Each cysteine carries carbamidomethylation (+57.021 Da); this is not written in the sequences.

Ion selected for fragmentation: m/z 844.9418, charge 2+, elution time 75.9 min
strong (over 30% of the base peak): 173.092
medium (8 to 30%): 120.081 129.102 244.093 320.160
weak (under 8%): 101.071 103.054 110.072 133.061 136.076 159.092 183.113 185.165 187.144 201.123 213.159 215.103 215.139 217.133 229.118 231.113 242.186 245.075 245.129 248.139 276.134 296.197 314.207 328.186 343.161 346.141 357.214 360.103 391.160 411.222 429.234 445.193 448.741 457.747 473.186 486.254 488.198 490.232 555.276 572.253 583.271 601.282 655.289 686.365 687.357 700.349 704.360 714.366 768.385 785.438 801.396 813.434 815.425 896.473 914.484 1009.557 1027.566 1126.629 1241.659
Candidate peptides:
1. IKDEDIVTLVDQFPG (99%)
Chemical formula: C76H121N17O26
Theoretical neutral mass: 1687.8669 Da
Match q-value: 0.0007
Observed mass: 1687.869 Da
Cleavage: one end was not made by the enzyme
Peak identities: y2+ = 173.09; y3+ = 320.16; b2+ = 242.19; b3+ = 357.21; b4+ = 486.25; b5+ = 601.28; b6+ = 714.37; b7+ = 813.43; b8+ = 914.48; b8++ = 457.75; b9+ = 1027.57; b10+ = 1126.63; b11+ = 1241.66; b5-H2O+ = 583.27; b8-H2O+ = 896.47; b8-H2O++ = 448.74; b9-H2O+ = 1009.56; a7+ = 785.44; internal VT-H2O = 183.11; internal IV-CO = 185.17; internal TL-CO = 187.14; internal VT = 201.12; internal IV = 213.16; internal VD = 215.10; internal TL = 215.14; internal FP-CO = 217.13; internal DI = 229.12; internal DQ = 244.09; internal DE = 245.08; internal FP = 245.13; internal QF-CO = 248.14; internal QF = 276.13; internal IVT-H2O = 296.20; internal IVT = 314.21; internal DIV = 328.19; internal VDQ = 343.16; internal DED = 360.10; internal DQF = 391.16; internal DIVT = 429.23; internal DEDI = 473.19; internal KDED = 488.20; internal VDQF = 490.23; imm(Q) = 101.07; imm(F) = 120.08

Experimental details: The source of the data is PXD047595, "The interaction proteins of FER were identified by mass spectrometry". Species sampled: Arabidopsis thaliana. The sample: genotype: FER-GFP transgenic; treatment: FER-GFP pull-down. The proteins had been digested by trypsin. Fragmentation was carried out by HCD, with Q Exactive Plus as the instrument.